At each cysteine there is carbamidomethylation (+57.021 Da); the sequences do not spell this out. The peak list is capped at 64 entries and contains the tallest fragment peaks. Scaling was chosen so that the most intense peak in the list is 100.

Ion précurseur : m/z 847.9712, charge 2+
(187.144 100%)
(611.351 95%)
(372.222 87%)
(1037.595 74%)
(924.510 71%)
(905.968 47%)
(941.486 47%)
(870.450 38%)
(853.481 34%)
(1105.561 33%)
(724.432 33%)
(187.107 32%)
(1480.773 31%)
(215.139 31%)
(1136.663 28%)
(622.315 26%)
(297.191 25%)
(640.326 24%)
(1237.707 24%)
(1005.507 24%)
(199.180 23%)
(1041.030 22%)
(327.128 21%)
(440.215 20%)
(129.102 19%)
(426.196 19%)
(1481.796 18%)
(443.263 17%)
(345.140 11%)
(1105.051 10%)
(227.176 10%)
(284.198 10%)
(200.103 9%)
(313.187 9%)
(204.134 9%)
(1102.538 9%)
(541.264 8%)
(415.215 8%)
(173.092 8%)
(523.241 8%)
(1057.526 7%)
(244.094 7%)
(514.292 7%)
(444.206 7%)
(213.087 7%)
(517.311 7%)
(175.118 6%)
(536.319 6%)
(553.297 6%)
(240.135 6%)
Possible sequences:
1. TIGGETVIAELPAAPAKG (confidence 99%)
Formula: C75H127N19O25
Intensity explained: 61%
Bond coverage: 12 of 17
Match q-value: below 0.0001
Source protein: Phosphatidylserine decarboxylase proenzyme (psd, A0A9R0P6J9)
Position in protein: 224-241
Organism: Amycolatopsis mediterranei
Neutral mass: 1693.928 Da
Labelled peaks:
204.13 → y2
372.22 → y4
443.26 → y5
514.29 → y6
611.35 → y7
724.43 → y8
853.48 → y9
924.51 → y10
1037.60 → y11
1136.66 → y12
1237.71 → y13
215.14 → b2
187.11 → y2-NH3
440.22 → b5-H2O
541.26 → b6-H2O
640.33 → b7-H2O
187.14 → a2
240.14 → internal-PAA
244.09 → internal-GGE
284.20 → internal-VIA
297.19 → internal-PAK
345.14 → internal-GGET
536.32 → internal-PAAPAK

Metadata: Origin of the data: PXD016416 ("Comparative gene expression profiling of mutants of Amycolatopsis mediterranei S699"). The origin of the sample is Amycolatopsis mediterranei S699. Conditions of this sample: material: cells. Proteins were subjected to digestion with trypsin. Data were collected on Q Exactive.